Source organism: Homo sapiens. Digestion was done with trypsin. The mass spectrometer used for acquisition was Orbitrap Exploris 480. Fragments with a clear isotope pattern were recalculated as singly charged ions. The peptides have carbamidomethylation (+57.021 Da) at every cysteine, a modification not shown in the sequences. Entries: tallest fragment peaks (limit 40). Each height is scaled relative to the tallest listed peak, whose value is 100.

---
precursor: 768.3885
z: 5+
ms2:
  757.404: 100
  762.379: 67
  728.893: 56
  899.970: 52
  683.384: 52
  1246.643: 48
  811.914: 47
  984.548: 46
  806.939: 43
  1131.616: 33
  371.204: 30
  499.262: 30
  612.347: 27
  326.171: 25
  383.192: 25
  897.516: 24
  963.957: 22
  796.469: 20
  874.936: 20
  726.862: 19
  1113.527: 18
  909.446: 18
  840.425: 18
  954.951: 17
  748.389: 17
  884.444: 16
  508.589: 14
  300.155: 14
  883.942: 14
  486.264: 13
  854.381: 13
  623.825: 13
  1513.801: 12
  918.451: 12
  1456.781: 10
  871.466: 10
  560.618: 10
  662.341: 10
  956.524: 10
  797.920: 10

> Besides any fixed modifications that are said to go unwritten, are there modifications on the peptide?
No, none.

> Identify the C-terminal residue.
Lysine, symbol K.

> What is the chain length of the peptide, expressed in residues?
36 residues in total.

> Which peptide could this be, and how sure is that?
MAINHTGEKEVLEAVGSCLGEVGPIDFSTIAIQHSK
Reliability: 0.99

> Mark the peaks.
300.16 int(EAV), 326.17 int(PID), 371.20 y3, 383.19 int(EVGP), 486.26 y13 3+, 499.26 y4, 508.59 b14 3+, 560.62 b16 3+, 612.35 y5, 623.83 y11 2+, 662.34 b12 2+, 683.38 y6, 726.86 b13 2+, 728.89 y13 2+, 757.40 y14 2+, 762.38 b14 2+, 796.47 y7, 806.94 y15 2+, 811.91 b15 2+, 840.43 b16 2+, 854.38 b8, 871.47 y16 2+, 874.94 b17-H2O 2+, 883.94 b17 2+, 884.44 b17 2+ iso1, 897.52 y8, 899.97 y17 2+, 954.95 b18-H2O 2+, 963.96 b18 2+, 984.55 y9, 1113.53 b21 2+, 1131.62 y10, 1246.64 y11, 1456.78 y13, 1513.80 y14

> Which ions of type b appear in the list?
b8, b12, b13, b14, b15, b16, b17, b18 and b21.